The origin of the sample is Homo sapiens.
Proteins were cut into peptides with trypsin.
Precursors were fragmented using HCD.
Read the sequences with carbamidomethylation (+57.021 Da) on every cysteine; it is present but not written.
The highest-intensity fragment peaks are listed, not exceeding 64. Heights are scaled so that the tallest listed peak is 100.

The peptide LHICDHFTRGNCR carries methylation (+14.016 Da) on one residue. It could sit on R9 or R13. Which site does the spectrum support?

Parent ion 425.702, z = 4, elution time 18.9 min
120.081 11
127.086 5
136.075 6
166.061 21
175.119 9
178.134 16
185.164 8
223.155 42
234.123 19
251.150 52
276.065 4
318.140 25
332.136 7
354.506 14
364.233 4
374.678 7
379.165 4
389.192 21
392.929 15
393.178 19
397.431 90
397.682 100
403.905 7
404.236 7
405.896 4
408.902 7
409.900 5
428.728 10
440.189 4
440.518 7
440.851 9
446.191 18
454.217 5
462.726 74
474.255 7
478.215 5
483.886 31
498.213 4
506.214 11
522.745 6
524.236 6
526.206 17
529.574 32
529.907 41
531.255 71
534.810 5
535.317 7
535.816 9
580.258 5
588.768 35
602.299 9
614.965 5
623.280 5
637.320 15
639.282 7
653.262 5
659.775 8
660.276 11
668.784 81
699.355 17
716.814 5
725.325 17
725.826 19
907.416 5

y1 at 175.119 and y4 at 506.214: consistent with R9, not with R13. Site assignment: R9 (LHICDHFTR[Methyl]GNCR).

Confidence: 98%
Fragment matches:
imm(F) 120.08
y1 175.12
a2 223.16
b2 251.15
internal CD 276.07
y8³⁺ 354.51
b3 364.23
y6²⁺ 389.19
y12⁴⁺ 397.43
y12⁴⁺ M+1 397.68
y10³⁺ 446.19
y7-NH3²⁺ 454.22
y7²⁺ 462.73
y11³⁺ 483.89
y4 506.21
y8-NH3²⁺ 522.75
internal HICD 526.21
y12³⁺ 529.57
y12³⁺ M+1 529.91
y8²⁺ 531.26
y9-NH3²⁺ 580.26
y9²⁺ 588.77
y10-H2O²⁺ 659.78
y10-NH3²⁺ 660.28
y10²⁺ 668.78
y11-NH3²⁺ 716.81
y11²⁺ 725.33
y11²⁺ M+1 725.83
y7-NH3 907.42